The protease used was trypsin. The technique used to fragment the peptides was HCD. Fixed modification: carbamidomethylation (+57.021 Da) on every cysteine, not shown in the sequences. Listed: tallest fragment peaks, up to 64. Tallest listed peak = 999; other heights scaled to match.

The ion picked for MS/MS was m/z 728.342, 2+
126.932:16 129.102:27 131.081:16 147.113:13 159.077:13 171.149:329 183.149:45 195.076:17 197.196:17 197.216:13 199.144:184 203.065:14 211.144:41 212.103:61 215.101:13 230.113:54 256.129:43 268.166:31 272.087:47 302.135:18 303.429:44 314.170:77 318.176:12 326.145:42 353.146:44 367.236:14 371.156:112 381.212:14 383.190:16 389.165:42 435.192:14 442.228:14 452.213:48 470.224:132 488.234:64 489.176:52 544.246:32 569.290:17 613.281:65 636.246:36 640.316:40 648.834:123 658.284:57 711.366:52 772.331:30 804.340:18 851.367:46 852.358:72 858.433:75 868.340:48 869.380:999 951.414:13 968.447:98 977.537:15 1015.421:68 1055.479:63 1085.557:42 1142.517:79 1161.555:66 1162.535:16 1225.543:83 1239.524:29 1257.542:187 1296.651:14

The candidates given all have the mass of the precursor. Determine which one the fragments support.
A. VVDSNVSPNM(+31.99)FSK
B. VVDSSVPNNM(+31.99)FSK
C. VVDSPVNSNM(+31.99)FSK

Result: B, VVDSSVPNNM(+31.99)FSK. How many b and y ions does each candidate match? 9 for A, 14 for B and 10 for C.

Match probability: 0.90
What each peak is:
mz,ion
129.102,y1-H2O+
147.113,y1+
171.149,a2+
199.144,b2+
203.065,int(DS)
212.103,int(PN)
215.101,int(VD)
302.135,int(VDS)
314.170,b3+
326.145,int(PNN)
381.212,y3+
383.190,b4-H2O+
389.165,int(VDSS)
435.192,y7++
470.224,b5-H2O+
488.234,b5+
489.176,int(PNNM(+31.99))
544.246,y4+
569.290,b6-H2O+
636.246,int(PNNM(+31.99)F)
658.284,y5+
772.331,y6+
851.367,y7-H2O+
852.358,y7-NH3+
869.380,y7+
951.414,y8-NH3+
968.447,y8+
1055.479,y9+
1142.517,y10+
1239.524,y11-H2O+
1257.542,y11+